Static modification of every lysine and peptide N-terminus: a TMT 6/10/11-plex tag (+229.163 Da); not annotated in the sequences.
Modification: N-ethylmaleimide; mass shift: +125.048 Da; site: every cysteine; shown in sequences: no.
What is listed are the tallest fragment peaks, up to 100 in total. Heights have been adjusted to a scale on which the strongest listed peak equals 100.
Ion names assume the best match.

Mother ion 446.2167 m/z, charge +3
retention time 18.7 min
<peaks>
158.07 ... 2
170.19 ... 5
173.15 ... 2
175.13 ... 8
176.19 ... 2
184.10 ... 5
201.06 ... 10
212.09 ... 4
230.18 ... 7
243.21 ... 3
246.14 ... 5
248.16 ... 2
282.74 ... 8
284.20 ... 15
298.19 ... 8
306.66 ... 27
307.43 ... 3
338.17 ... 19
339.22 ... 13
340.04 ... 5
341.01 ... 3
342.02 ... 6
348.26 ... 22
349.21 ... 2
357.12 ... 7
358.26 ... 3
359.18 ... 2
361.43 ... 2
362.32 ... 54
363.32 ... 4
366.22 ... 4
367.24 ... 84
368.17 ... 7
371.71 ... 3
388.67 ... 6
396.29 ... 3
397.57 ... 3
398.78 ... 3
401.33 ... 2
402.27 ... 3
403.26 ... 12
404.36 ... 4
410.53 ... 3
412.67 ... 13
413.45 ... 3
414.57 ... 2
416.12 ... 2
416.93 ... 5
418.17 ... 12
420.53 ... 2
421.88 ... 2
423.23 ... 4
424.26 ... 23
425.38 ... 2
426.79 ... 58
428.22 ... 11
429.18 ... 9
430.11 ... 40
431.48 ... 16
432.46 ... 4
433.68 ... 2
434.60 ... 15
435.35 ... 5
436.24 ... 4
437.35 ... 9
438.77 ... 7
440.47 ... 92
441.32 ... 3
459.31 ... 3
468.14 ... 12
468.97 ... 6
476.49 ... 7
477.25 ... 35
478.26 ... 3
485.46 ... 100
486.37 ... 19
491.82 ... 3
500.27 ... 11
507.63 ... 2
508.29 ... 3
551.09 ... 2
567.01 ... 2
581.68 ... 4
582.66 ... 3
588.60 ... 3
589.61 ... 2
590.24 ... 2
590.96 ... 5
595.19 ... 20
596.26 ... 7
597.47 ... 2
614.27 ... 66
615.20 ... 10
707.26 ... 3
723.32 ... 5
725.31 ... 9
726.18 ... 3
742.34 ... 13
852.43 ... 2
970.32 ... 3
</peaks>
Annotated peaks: y1 = 175.13, b2++ = 298.19, y2 = 338.17, b3++ = 362.32, b1 = 367.24, b1 13C = 368.17, y5++ = 371.71, b4-NH3++ or b4-H2O++ = 418.17, b4++ = 426.79, precursor-H2O+++ = 440.47, y3-NH3 = 468.14, y6++ or y3 = 485.46, b5++ = 500.27, b2 = 595.19, y4 = 614.27, y4 13C = 615.20, b3 = 723.32, y5-NH3 = 725.31, y5-NH3 13C = 726.18, y5 = 742.34, b4 = 852.43, y6 = 970.32
Suggested sequence: HCQEFYR
Assignment confidence: very high, 99%
Modifications: only the fixed ones
Calculated mass: 1335.6233 Da
Precursor error: +3.7 ppm
Explained intensity: 54%
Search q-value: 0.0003
From protein: Caspase recruitment domain-containing protein 19 (Card19, Q9D1I2)
Neutral mass: 1335.628 Da

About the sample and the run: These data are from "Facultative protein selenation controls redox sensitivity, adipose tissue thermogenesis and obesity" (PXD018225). The sample comes from Mus musculus. The proteins underwent trypsin digestion. Recorded with CID fragmentation (instrument: LTQ Orbitrap Velos). Fragments were measured at unit resolution, so match them within 0.5 m/z.